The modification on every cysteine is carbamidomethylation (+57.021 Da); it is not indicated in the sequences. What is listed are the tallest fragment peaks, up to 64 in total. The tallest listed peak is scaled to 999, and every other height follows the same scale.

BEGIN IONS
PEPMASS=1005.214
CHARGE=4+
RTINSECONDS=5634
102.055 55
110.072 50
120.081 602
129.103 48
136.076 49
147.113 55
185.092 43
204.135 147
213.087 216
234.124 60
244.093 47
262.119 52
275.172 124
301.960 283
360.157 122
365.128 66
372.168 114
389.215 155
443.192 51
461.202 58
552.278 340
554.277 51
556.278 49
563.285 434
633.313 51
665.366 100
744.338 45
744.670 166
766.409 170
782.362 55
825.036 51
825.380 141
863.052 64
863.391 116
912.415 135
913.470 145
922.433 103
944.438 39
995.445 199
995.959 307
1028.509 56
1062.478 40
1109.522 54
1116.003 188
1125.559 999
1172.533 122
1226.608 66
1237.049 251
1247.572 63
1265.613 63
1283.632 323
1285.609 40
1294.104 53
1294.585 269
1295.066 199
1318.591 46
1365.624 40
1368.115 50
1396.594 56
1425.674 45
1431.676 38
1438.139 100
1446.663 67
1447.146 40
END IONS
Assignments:
147.113	y(1)+ +K
204.135	y(2)+ +G
275.172	y(3)+ +A
389.215	y(4)+ +N
552.278	y(5)+ +Y
665.366	y(6)+ +I
766.409	y(7)+ +T
913.470	y(8)+ +F
1028.509	y(9)+ +D
1125.559	y(10)+ +P
563.285	y(10)++
1226.608	y(11)+ +T
1283.632	y(12)+ +G
372.168	b(3)+ +AYH
1116.003	b(18)++
744.338	b(18)+++
1172.533	b(19)++ +L
1237.049	b(20)++ +E
825.036	b(20)+++
1294.585	b(21)++ +N[Deamidated]
863.391	b(21)+++
1368.115	b(22)++ +F
912.415	b(22)+++
1396.594	b(23)++ +G
1447.146	b(24)++ +T
129.103	y(1)-H2O+
1265.613	y(12)-H2O+
633.313	y(12)-H2O++
554.277	b(5)-H2O+
1438.139	b(24)-H2O++
185.092	internal-PD-CO
213.087	internal-PD
360.157	internal-PDF
461.202	internal-TPDF
102.055	E immonium
110.072	H immonium
120.081	F immonium
136.076	Y immonium
Proposed sequence: AYHSLFMHNM[Oxidation]CIRPTPEELEN[Deamidated]FGTPDFTIYNAGK
P(correct): 0.45
Next best: AYHSLFM[Oxidation]HNMCIRPTPEELEN[Deamidated]FGTPDFTIYNAGK, probability 0.40; AYHSLFM[Oxidation]HNMCIRPTPEELENFGTPDFTIYNAGK picked at isotope +1, probability 0.05
Precursor neutral mass: 4016.827 Da

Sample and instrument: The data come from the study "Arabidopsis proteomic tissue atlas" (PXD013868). Biological source: Arabidopsis thaliana. Recorded for this sample: strain: Columbia-0; genotype: wild type. The enzyme used for digestion was trypsin. Instrument: Q Exactive HF; fragmentation: HCD.